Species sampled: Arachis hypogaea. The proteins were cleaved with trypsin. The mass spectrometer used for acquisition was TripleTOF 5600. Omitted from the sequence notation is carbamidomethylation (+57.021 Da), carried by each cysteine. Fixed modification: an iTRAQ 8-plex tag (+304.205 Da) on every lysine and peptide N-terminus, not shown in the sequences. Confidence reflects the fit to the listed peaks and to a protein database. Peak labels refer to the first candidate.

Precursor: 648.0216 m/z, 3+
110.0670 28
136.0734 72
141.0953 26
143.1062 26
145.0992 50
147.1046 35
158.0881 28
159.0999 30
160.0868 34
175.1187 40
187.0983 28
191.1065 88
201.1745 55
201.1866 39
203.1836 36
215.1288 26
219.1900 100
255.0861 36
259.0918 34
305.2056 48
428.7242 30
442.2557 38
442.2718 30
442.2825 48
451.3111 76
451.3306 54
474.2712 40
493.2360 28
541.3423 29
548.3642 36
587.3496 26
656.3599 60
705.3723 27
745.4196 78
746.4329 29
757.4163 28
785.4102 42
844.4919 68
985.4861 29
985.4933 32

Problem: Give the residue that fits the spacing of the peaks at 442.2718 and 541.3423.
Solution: gap=99.0705; residue=valine (V); residue mass=99.0684

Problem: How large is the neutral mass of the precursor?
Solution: The m/z less the proton mass (1.00728), all multiplied by 3, is 1941.043 Da.

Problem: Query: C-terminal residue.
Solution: R (arginine).

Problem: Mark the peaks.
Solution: 175.1187 y1 +R, 474.2712 y4 +LEG, 587.3496 y5 +L, 745.4196 y7 +SA, 844.4919 y8 +V, 442.2718 b1 +H, 541.3423 b2 +V, 656.3599 b3 +D, 785.4102 b4 +E, 428.7242 b5++ +A, 985.4861 b6 +E, 757.4163 a4

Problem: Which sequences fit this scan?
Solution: HVDEAELVSALLEGR
Estimated confidence: 0.99

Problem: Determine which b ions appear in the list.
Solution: b1, b2, b3, b4, b5 and b6.